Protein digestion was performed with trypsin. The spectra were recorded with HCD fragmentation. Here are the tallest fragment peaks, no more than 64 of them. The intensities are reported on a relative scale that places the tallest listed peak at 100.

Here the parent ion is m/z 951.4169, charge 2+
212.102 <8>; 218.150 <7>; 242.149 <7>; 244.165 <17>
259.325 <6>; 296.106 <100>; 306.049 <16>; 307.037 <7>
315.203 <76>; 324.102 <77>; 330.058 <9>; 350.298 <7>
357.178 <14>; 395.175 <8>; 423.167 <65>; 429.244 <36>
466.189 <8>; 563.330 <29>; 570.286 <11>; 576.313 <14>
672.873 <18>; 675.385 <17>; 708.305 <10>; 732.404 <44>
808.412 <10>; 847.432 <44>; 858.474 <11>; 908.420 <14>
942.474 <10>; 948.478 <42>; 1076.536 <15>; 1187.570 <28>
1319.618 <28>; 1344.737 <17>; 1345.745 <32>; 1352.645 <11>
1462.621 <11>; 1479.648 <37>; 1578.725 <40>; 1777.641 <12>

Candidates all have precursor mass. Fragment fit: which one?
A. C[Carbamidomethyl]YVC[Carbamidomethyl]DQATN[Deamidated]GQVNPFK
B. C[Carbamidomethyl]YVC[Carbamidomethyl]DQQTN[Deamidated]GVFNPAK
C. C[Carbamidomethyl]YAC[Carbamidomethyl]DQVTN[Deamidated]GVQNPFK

Answer B: C[Carbamidomethyl]YVC[Carbamidomethyl]DQQTN[Deamidated]GVFNPAK. Matched b and y ion counts: 7 for A, 14 for B and 3 for C.

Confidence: confident, 99%
Labelled peaks: 296.106 = a_2, 324.102 = b_2, 315.203 = y_3, 423.167 = b_3, 847.432 = y_8, 732.404 = y_7, 948.478 = y_9, 1578.725 = y_14, 1479.648 = y_13, 429.244 = y_4, 1319.618 = y_12, 1187.570 = y_11-NH3, 675.385 = y_6, 1076.536 = y_10, 576.313 = y_5, 1462.621 = y_13-NH3, 212.102 = int NP, 395.175 = a_3, 218.150 = y_2